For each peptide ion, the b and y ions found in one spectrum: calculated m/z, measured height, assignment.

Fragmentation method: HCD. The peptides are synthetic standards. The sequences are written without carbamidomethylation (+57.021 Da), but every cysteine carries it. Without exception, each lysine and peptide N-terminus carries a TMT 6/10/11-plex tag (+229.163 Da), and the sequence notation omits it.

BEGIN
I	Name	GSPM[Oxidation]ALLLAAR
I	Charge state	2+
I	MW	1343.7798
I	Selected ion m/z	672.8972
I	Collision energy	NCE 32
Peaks
175.119,100% (y1)
246.156,9% (y2)
287.192,32% (b1)
317.193,14% (y3)
374.224,89% (b2)
430.277,11% (y4)
543.361,11% (y5)
618.312,5% (b4)
656.445,11% (y6)
689.349,25% (b5)
727.482,18% (y7)
802.433,36% (b6)
915.517,30% (b7)
971.571,27% (y9)
1028.601,18% (b8)
1058.603,9% (y10)
1099.638,14% (b9)
1170.675,18% (b10)
END

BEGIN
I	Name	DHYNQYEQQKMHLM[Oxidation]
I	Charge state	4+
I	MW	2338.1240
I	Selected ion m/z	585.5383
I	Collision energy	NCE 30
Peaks
166.053,15% (y1)
241.632,20% (b2(2+))
279.137,21% (y2)
323.163,17% (b3(2+))
345.197,25% (b1)
380.185,59% (b4(2+))
416.196,12% (y3)
444.214,46% (b5(2+))
452.751,4% (y5(2+))
482.256,100% (b2)
516.780,5% (y6(2+))
525.746,10% (b6(2+))
547.237,5% (y4)
580.810,12% (y7(2+))
590.267,12% (b7(2+))
598.305,23% (b10(3+))
619.966,2% (y12(3+))
641.986,5% (b11(3+))
645.319,32% (b3)
654.296,5% (b8(2+))
687.672,5% (b12(3+))
726.862,26% (y9(2+))
759.362,10% (b4)
790.892,7% (y10(2+))
847.913,8% (y11(2+))
887.421,3% (b5)
896.955,2% (b10(2+))
904.495,1% (y5)
929.445,1% (y12(2+))
962.475,2% (b11(2+))
END

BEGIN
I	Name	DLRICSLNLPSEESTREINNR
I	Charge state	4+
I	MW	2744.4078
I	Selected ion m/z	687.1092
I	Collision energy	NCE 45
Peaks
175.119,83% (y1)
289.162,9% (y2)
307.695,19% (b3(2+))
345.197,88% (b1)
364.237,4% (b4(2+))
401.220,3% (y6(2+))
403.205,17% (y3)
444.252,12% (b5(2+))
451.744,4% (y7(2+))
458.281,20% (b2)
487.768,26% (b6(2+))
495.260,14% (y8(2+))
516.289,24% (y4)
544.310,23% (b7(2+))
559.781,12% (y9(2+))
601.332,100% (b8(2+))
614.382,2% (b3)
624.302,3% (y10(2+))
645.331,20% (y5)
657.874,14% (b9(2+))
667.818,5% (y11(2+))
716.345,15% (y12(2+))
727.466,2% (b4)
749.916,2% (b11(2+))
772.887,4% (y13(2+))
801.080,2% (y20(3+))
801.433,6% (y6)
814.437,2% (b12(2+))
886.450,4% (y15(2+))
929.966,2% (y16(2+))
974.529,3% (b6)
1087.613,2% (b7)
1201.656,9% (b8)
END

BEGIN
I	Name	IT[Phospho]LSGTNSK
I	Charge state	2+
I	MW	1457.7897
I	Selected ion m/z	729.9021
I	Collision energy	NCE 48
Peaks
343.254,100% (b1)
376.276,66% (y1)
463.308,52% (y2)
577.351,22% (y3)
678.398,14% (y4)
735.420,18% (y5)
822.452,22% (y6)
935.536,11% (y7)
END